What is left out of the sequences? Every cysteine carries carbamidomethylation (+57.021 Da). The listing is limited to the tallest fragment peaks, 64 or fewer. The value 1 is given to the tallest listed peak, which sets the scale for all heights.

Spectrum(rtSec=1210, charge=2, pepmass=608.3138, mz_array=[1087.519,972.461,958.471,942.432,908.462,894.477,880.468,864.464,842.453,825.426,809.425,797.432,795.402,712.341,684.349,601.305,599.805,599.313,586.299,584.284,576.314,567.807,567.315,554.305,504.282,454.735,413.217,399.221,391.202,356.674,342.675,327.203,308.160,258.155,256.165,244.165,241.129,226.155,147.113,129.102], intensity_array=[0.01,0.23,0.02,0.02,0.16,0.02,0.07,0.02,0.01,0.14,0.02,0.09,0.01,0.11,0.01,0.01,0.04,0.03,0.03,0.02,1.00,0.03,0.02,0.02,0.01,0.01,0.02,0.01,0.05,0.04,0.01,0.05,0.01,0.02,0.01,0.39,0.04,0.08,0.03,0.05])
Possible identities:
1. TRYYQIM(ox)PK, 99%
Modifications: oxidation on M7; Chemical formula: C55H86N14O15S; Mass error: +1.0 ppm; Intensity explained: 90%; Backbone bonds with an ion: 7 of 8; Neutral mass: 1214.613 Da
Fragment ions:
  147.113 y1
  244.165 y2
  391.202 y3
  504.282 y4
  795.402 y6
  958.471 y7
  258.155 b2
  584.284 b4
  712.341 b5
  356.674 b5++
  825.426 b6
  413.217 b6++
  972.461 b7
  129.102 y1-H2O
  226.155 y2-H2O
  327.203 y3-CH4SO
  308.160 y5-NH3++
  894.477 y7-CH4SO
  241.129 b2-NH3
  908.462 b7-CH4SO
  684.349 a5
  797.432 a6
  576.314 parent-CH4SO++
  599.313 parent-H2O++
  599.805 parent-NH3++

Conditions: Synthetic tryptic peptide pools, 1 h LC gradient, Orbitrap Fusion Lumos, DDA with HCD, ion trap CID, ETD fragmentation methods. The sample: run type: standard; material: synthetic tryptic peptide pool. Fragmentation | HCD. Sample: chemically synthesised peptides.